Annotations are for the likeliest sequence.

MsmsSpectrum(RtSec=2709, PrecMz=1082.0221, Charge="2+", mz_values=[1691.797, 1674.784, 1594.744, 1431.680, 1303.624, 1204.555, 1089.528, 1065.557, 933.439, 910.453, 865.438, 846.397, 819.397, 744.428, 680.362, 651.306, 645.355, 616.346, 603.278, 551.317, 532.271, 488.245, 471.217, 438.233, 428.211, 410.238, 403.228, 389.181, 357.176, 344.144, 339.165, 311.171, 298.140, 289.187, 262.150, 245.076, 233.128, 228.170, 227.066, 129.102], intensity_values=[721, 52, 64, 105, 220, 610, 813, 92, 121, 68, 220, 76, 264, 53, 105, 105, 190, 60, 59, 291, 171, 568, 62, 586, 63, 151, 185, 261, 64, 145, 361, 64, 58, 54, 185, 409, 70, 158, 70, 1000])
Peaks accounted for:
ion	m/z
y2	262.15
y4	488.25
y5	651.31
y7	819.40
y8	933.44
y10	1089.53
y11	1204.56
y12	1303.62
y13	1431.68
y14	1594.74
y15	1691.80
y15^2	846.40
y16^2	910.45
b2	245.08
b3	344.14
y4-NH3	471.22
y15-NH3	1674.78
b2-H2O	227.07
internal VK	228.17
internal VNP	311.17
internal PYQ	389.18
internal PYQVN(+0.98)	603.28
First choice: EDVKPYQVN(+0.98)GVNPAYPESR [0.99]
Modifications: deamidation on N9
Monoisotopic mass: 2162.0280 Da
Backbone bonds with an ion: 13 of 18
Source protein: Protein C-ets-1 (ETS1, P14921)
Precursor neutral mass: 2162.030 Da

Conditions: This one is from Homo sapiens. Sample conditions: clinical group: histologically normal; time: adult; material: B cells; extract: basic reversed-phase peptide fractionation; method: basic reversed-phase fractionation, LTQ Orbitrap Elite; fraction: 21. Protease for the digest: trypsin. Acquired with HCD fragmentation.